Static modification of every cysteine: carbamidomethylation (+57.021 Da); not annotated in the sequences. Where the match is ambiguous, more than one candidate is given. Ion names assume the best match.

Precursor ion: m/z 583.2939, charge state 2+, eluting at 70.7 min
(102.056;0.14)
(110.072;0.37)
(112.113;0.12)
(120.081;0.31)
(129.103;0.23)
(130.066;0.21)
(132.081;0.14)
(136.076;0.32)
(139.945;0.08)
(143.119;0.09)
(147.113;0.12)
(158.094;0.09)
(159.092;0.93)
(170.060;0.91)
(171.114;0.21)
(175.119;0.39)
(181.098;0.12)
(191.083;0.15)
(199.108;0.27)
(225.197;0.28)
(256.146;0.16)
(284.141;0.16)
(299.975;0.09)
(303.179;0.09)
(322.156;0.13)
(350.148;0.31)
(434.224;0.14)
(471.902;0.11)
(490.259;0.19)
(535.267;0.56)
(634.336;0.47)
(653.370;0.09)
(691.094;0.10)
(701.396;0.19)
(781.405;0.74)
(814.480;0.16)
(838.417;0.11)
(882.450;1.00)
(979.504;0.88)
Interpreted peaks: 120.081 Imm-F; 158.094 y1-NH3; 159.092 Imm-W; 171.114 PT-CO internal; 175.119 y1; 181.098 PT-H2O internal; 199.108 PT internal; 256.146 a2; 284.141 b2; 303.179 y2; 434.224 y3; 490.259 y8 2+; 535.267 y4; 634.336 y5; 781.405 y6; 882.450 y7; 979.504 y8
Top hit: WPTFVTMQR - 99%
Matched intensity: 60% | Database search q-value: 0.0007 | Stretches of unproven order: none

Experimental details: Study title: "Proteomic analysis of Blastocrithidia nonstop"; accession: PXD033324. Sample details: organism: Blastocrithidia nonstop; strain: p57; material: cells; extract: tryptic peptides (FASP). The protein sample was treated with trypsin for digestion. Mass spectrometer: LTQ Orbitrap Elite. Fragmentation method: HCD.